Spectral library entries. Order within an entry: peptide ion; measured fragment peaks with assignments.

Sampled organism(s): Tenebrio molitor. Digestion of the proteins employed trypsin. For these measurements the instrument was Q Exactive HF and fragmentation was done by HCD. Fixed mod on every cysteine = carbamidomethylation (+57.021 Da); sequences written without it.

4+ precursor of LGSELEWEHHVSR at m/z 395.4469
110.072(668) "Imm-H"
120.081(779)
129.102(351)
130.065(630)
136.076(729)
143.118(456) "a2"
145.061(186) "int(GS)"
147.113(236)
159.092(673) "Imm-W"
170.060(591)
173.129(340)
175.119(598) "y1"
197.128(184)
201.124(220)
201.313(330)
215.139(191)
217.081(261) "int(SE)"
217.137(474)
245.131(208)
249.160(217)
256.093(254)
262.151(366) "y2"
318.173(705) "y5++"
361.219(483) "y3"
369.176(294) "b4-H2O"
373.683(207)
387.186(217) "b4"
446.273(246)
467.222(316) "y7-NH3++"
475.733(462) "y7++"
498.278(999) "y4"
514.298(299)
531.249(391) "y8-H2O++"
540.253(247) "y8++"
545.341(579)
589.319(185)
596.798(200) "y9++"
635.338(458) "y5"
677.362(210)
764.381(290) "y6"
Chance of being right: 99%